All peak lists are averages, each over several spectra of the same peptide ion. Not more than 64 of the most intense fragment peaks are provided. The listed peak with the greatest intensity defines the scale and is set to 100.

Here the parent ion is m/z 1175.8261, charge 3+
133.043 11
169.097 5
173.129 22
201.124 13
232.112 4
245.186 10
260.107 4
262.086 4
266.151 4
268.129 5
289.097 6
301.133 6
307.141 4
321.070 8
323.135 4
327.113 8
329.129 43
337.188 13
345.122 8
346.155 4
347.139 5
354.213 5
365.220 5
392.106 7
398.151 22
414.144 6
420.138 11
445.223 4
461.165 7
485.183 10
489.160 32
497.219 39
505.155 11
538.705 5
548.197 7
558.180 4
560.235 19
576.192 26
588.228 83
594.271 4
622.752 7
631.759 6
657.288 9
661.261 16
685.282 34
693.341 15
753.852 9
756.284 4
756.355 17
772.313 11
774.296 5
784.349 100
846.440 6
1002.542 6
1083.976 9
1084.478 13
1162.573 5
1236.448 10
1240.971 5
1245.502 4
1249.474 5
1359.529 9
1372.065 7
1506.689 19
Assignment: PAC[Carbamidomethyl]C[Carbamidomethyl]VPVPSC[Carbamidomethyl]C[Carbamidomethyl]APTSSC[Carbamidomethyl]QPSC[Carbamidomethyl]C[Carbamidomethyl]RPASC[Carbamidomethyl]VSLL
Confidence: very likely
Mods: carbamidomethylation on C3, carbamidomethylation on C4, carbamidomethylation on C10, carbamidomethylation on C11, carbamidomethylation on C17, carbamidomethylation on C21, carbamidomethylation on C22 and carbamidomethylation on C27 | Formula: C139H229N43O48S8 | Explained intensity: 72% | Source protein: Keratin-associated protein 10-4 (KRTAP10-4, P60372) | Position in protein: 371-401 | Taxon: Homo sapiens | Order not shown by the fragments: P1-A2, P8-A12, P13-Q18, P19-C21, P24-S29
Marked peaks:
245.186 → y2+
846.440 → y8+
1002.542 → y9+
1162.573 → y10+
1506.689 → y13+
753.852 → y13++
1083.976 → y19++
169.097 → b2+
329.129 → b3+
489.160 → b4+
588.228 → b5+
685.282 → b6+
784.349 → b7+
1359.529 → b12+
301.133 → a3+
461.165 → a4+
560.235 → a5+
657.288 → a6+
756.355 → a7+
173.129 → internal SL-CO
201.124 → internal SL
232.112 → internal C[Carbamidomethyl]V-CO
260.107 → internal C[Carbamidomethyl]V
289.097 → internal C[Carbamidomethyl]Q
321.070 → internal C[Carbamidomethyl]C[Carbamidomethyl]
327.113 → internal PSC[Carbamidomethyl]-H2O
345.122 → internal PSC[Carbamidomethyl]
347.139 → internal SC[Carbamidomethyl]V
392.106 → internal AC[Carbamidomethyl]C[Carbamidomethyl]
420.138 → internal C[Carbamidomethyl]C[Carbamidomethyl]V
505.155 → internal PSC[Carbamidomethyl]C[Carbamidomethyl]
576.192 → internal PSC[Carbamidomethyl]C[Carbamidomethyl]A
661.261 → internal PSC[Carbamidomethyl]C[Carbamidomethyl]R
133.043 → Imm-C(cam)
1084.478 → y19++ isotope

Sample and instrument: Biological source: Homo sapiens. How were the ions fragmented? By HCD.